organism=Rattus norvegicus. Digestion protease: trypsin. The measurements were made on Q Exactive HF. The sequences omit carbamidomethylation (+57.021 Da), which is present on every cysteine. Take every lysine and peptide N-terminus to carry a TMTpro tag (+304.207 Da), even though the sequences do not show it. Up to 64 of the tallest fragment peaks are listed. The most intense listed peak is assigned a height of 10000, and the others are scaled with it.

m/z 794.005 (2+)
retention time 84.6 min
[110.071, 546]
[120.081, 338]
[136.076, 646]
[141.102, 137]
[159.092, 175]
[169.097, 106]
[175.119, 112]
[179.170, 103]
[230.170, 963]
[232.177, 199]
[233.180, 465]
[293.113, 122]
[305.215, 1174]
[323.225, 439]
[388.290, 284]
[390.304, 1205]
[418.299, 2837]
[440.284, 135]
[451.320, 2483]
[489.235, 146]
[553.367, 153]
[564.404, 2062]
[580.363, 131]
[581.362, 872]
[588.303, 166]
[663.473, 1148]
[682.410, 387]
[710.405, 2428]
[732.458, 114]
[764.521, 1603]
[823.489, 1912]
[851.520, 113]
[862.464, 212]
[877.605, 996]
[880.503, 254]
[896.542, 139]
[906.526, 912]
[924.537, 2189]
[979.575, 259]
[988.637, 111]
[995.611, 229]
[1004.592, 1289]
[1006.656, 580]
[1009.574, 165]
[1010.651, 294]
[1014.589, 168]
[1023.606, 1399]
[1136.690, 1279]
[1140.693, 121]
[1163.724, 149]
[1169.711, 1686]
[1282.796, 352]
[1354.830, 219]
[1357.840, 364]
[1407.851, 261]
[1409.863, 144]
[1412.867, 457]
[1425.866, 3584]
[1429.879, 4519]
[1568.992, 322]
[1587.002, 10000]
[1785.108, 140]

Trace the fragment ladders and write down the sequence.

The uncharged mass of the precursor at m/z 794.005 (2+) is 1585.995 Da.

In the y series, reading runs from the C-terminus and begins at water plus a proton (19.018):
y1 451.320: +432.302 = K(+304.21)
y2 564.404: +113.084 = L/I
y3 663.473: +99.069 = V
y4 764.521: +101.048 = T
y5 877.605: +113.084 = L/I
y6 1006.656: +129.051 = E
y7 1169.711: +163.055 = Y
Mass difference, last y ion to MH+: 417.29 = L/I with the terminal +304.21

b ions: N-terminus first, starting mass one proton (1.007):
b1 418.299: +417.292 = L/I with the terminal +304.21
b2 581.362: +163.063 = Y
b3 710.405: +129.043 = E
b4 823.489: +113.084 = L/I
b5 924.537: +101.048 = T
b6 1023.606: +99.069 = V
b7 1136.690: +113.084 = L/I
Delta mass, final b ion to full peptide (MH+ minus water): 432.30 = K(+304.21)

Assigned peptide IYELTVLK, theoretical mass 1585.994 Da. The mass differences alone cannot distinguish L from I.

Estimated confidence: very high
Marked peaks:
136.076,immonium Y
293.113,internal YE
305.215,whole tag
390.304,a1
418.299,b1
451.320,y1
553.367,a2
564.404,y2
581.362,b2
663.473,y3
682.410,a3
710.405,b3
764.521,y4
823.489,b4
877.605,y5
896.542,a5
906.526,b5-H2O
924.537,b5
988.637,y6-H2O
995.611,a6
1006.656,y6
1023.606,b6
1136.690,b7
1169.711,y7
1587.002,precursor